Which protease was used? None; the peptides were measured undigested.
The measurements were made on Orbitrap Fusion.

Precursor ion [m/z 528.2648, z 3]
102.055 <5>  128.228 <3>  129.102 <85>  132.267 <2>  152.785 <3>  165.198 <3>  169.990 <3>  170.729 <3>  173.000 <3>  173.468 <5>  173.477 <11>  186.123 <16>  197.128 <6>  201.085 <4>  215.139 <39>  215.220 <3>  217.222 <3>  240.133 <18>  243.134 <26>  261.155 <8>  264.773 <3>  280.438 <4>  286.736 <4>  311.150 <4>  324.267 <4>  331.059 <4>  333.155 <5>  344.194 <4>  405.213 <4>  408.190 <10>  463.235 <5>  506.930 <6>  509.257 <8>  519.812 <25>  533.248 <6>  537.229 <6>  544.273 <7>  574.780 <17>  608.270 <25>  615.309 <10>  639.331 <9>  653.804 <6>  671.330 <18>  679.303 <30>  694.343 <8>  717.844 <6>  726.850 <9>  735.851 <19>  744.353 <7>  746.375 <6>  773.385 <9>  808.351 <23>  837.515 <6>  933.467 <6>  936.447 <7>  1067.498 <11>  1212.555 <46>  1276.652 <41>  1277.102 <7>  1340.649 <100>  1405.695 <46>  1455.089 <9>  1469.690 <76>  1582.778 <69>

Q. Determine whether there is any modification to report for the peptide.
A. Yes. What should be reported: oxidation on M11.

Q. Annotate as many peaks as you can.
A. 261.155 -> y3 | 408.190 -> y4 | 537.229 -> y5 | 608.270 -> y6 | 679.303 -> y7 | 808.351 -> y8 | 936.447 -> y9 | 533.248 -> y10++ | 1212.555 -> y11 | 1340.649 -> y12 | 1469.690 -> y13 | 243.134 -> b2 | 186.123 -> y2-H2O | 344.194 -> y4-CH4SO | 544.273 -> y6-CH4SO | 615.309 -> y7-CH4SO | 744.353 -> y8-CH4SO | 1276.652 -> y12-CH4SO | 1405.695 -> y13-CH4SO | 215.139 -> a2 | 506.930 -> prec-CH4SO+++ | 1582.778 -> prec | 201.085 -> internal-EA | 405.213 -> internal-EKF | 102.055 -> imm(E)

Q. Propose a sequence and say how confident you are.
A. IEKFEKEAAEM[+15.9949]GKG
Estimated confidence: 0.99

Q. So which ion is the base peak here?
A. m/z 1340.649 is due to y12, that is, the last 12 residues (KFEKEAAEMGKG), charge 1+.